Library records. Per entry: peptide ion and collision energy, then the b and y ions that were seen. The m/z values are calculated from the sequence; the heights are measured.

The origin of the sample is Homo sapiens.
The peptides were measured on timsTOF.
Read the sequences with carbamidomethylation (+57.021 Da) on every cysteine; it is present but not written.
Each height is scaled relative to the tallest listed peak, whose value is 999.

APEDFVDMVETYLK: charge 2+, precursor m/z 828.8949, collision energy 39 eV
260.197 825 y2
298.140 254 b3
413.167 396 b4
423.260 236 y3
524.308 462 y4
560.235 424 b5
653.350 382 y5
659.304 452 b6
752.419 999 y6
774.330 292 b7
883.459 155 y7
905.371 245 b8
998.486 400 y8
1004.439 330 b9
1097.555 457 y9
1133.482 155 b10
1244.623 330 y10
1488.693 405 y12

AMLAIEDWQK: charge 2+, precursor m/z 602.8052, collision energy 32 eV
316.169 999 b3
387.206 848 b4
461.251 781 y3
500.290 294 b5
576.278 537 y4
705.320 638 y5
818.404 487 y6
889.441 823 y7
930.439 344 b8
1002.525 932 y8

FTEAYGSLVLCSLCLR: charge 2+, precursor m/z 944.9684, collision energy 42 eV
378.166 366 b3
448.234 374 y3
449.203 863 b4
561.318 553 y4
612.266 387 b5
648.350 910 y5
669.288 179 b6
756.320 289 b7
808.380 999 y6
869.404 310 b8
921.464 298 y7
968.472 247 b9
1020.533 213 y8
1081.556 204 b10
1133.617 374 y9
1220.649 115 y10
1277.670 336 y11
1440.734 247 y12
1441.703 174 b13
1511.771 136 y13

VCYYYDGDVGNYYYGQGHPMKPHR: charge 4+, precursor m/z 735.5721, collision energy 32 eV
260.106 203 b2
409.231 391 y3
423.170 146 b3
480.253 488 y8++
537.326 166 y4
572.793 537 y10++
586.233 208 b4
654.325 765 y11++
668.366 211 y5
735.857 999 y12++
749.296 285 b5
765.419 351 y6
817.388 480 y13++
864.323 245 b6
874.410 311 y14++
902.478 97 y7
902.920 154 y15++
921.345 86 b7
952.455 231 y16++
959.499 185 y8
1009.968 146 y17++
1036.372 305 b8
1038.479 148 y18++
1095.992 88 y19++
1135.440 203 b9
1136.458 171 b19++
1177.524 203 y20++
1192.462 134 b10
1259.056 234 y21++
1306.505 97 b11
1469.568 117 b12

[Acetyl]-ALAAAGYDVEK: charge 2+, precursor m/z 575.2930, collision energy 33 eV
227.139 607 b2
276.155 273 y2
298.176 312 b3
369.213 533 b4
375.224 471 y3
490.251 269 y4
497.272 348 b6
653.314 422 y5
710.336 599 y6
781.373 977 y7
852.410 999 y8
923.447 620 y9
1036.531 154 y10

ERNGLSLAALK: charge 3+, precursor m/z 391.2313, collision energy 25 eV
286.151 767 b2
331.234 722 y3
402.271 268 y4
457.215 705 b4
515.355 482 y5
602.387 999 y6

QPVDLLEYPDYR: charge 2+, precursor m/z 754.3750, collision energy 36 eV
338.182 686 y2
550.262 742 y4
553.298 257 b5
713.325 999 y5
795.425 363 b7
842.368 480 y6
955.452 335 y7
1068.536 285 y8
1170.568 502 b10
1183.563 268 y9
1333.631 301 b11

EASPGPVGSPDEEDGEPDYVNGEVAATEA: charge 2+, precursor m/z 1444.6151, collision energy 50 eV
561.288 815 y6
638.314 836 b7
695.336 847 b8
747.352 717 y8
782.368 879 b9
861.395 782 y9
1123.490 565 b12
1252.533 999 b13
1335.606 771 y13
1553.624 543 b16

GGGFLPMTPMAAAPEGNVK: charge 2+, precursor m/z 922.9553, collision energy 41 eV
246.181 420 y2
319.140 242 b4
417.246 212 y4
432.224 999 b5
529.277 356 b6
546.288 340 y5
643.341 178 y6
660.317 337 b7
714.378 246 y7
761.365 810 b8
785.415 235 y8
856.452 204 y9
858.418 201 b9
987.493 227 y10
989.458 159 b10
1084.546 242 y11
1131.533 197 b12
1185.593 197 y12
1202.570 204 b13
1316.634 117 y13
1413.687 329 y14

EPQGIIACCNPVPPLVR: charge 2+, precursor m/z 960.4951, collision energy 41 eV
581.377 999 y5
709.388 414 b7
777.498 553 y7
891.541 606 y8
1051.572 584 y9
1339.613 436 b12
1508.808 553 y13

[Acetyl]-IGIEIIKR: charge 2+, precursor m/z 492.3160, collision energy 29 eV
213.123 549 b2
303.214 428 y2
326.207 446 b3
416.298 299 y3
455.250 259 b4
529.382 290 y4
568.334 553 b5
658.425 999 y5
681.418 348 b6
771.509 174 y6
809.513 187 b7
828.530 424 y7

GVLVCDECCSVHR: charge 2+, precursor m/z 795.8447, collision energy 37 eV
270.181 617 b3
312.178 721 y2
369.250 524 b4
411.246 518 y3
498.278 759 y4
529.280 999 b5
644.307 302 b6
658.309 333 y5
773.350 450 b7
818.340 278 y6
947.382 339 y7
1062.409 259 y8
1093.411 271 b9
1222.440 321 y9
1321.508 333 y10
1416.570 389 b12
1434.592 327 y11